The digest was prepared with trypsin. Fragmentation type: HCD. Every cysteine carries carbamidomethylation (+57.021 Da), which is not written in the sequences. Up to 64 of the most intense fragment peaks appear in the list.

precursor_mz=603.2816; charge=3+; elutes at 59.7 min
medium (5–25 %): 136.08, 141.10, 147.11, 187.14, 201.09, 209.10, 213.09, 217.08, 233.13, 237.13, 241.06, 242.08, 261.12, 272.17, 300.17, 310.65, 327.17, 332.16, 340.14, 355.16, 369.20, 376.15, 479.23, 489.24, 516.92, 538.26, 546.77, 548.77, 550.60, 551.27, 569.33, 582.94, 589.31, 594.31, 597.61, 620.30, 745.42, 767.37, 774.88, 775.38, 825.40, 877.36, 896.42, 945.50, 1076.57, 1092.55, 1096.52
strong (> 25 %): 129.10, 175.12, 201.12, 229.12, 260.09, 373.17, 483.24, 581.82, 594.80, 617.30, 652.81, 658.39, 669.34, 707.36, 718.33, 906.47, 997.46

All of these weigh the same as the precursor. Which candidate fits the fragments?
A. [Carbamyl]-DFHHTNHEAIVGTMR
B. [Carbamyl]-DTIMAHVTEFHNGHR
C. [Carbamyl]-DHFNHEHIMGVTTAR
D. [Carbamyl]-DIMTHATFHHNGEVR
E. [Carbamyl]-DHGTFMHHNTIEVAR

Answer: B
The counts of b and y ions that match are 2 for A, 17 for B, 2 for C, 5 for D and 3 for E.

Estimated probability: 99%
Ions assigned: 718.33 is y12++; 652.81 is y11++; 617.30 is y10++; 260.09 is b2; 997.46 is y8; 483.24 is y4; 201.12 is internal-VT; 175.12 is y1; 373.17 is b3; 775.38 is y13++ isotope; 620.30 is y5; 355.16 is b3-H2O; 550.60 is y14+++; 340.14 is internal-MAH; 1096.52 is y9; 310.65 is y5++; 597.61 is parent-NH3+++; 774.88 is y13++; 209.10 is internal-AH; 516.92 is y13+++; 825.40 is y14++; 479.23 is y12+++; 369.20 is y3; 767.37 is y6; 896.42 is y7; 548.77 is y9++; 237.13 is internal-HV; 242.08 is b2-H2O